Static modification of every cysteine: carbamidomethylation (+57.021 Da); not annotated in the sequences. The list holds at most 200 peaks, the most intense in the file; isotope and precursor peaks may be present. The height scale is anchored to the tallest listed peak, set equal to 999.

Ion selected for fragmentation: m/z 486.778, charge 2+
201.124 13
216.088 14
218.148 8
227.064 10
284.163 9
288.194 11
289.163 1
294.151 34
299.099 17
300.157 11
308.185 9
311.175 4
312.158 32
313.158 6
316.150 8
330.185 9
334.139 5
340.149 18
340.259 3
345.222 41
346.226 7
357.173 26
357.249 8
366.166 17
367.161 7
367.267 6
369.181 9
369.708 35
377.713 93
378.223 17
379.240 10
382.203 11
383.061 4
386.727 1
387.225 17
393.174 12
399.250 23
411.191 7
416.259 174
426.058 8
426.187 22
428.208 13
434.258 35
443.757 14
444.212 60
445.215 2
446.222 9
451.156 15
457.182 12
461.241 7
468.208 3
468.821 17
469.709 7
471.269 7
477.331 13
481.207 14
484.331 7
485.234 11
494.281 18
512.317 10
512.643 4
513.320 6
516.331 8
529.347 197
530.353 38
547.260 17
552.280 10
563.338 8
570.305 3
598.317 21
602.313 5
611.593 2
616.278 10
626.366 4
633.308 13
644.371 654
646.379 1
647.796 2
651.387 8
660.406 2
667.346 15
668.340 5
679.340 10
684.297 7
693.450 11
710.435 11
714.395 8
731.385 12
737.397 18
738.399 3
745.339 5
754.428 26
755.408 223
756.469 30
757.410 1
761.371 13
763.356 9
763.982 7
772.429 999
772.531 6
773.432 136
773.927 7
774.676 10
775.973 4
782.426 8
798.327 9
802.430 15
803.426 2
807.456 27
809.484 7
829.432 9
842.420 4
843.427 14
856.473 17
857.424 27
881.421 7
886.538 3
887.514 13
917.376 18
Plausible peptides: {"SIQDLAGLR": "near certain, 99%"}
Mods: none
Chemical formula: C41H73N13O14
Monoisotopic mass: 971.5400 Da
Matched intensity: 74%
Taxon: Flavobacterium johnsoniae
Residues the ladder does not order: S1-I2, G7-R9
Annotation:
| m/z | ion |
|---|---|
| 201.124 | b2 |
| 300.157 | internal DLA |
| 311.175 | b3-H2O |
| 312.158 | b3-NH3 |
| 313.158 | b3-NH3+i |
| 345.222 | y3 |
| 346.226 | y3+i |
| 357.173 | internal IQD |
| 377.713 | y7-H2O²⁺ |
| 416.259 | y4 |
| 434.258 | y8-H2O²⁺ |
| 444.212 | b4 |
| 445.215 | b4+i |
| 512.317 | y5-NH3 |
| 513.320 | y5-NH3+i |
| 529.347 | y5 |
| 530.353 | y5+i |
| 626.366 | y6-H2O |
| 644.371 | y6 |
| 667.346 | b7-H2O |
| 754.428 | y7-H2O |
| 755.408 | y7-NH3 |
| 772.429 | y7 |
| 773.432 | y7+i |

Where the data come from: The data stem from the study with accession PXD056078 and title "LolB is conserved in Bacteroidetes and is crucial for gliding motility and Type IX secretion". organism=Flavobacterium johnsoniae. Digested with trypsin. The instrument used was timsTOF Pro.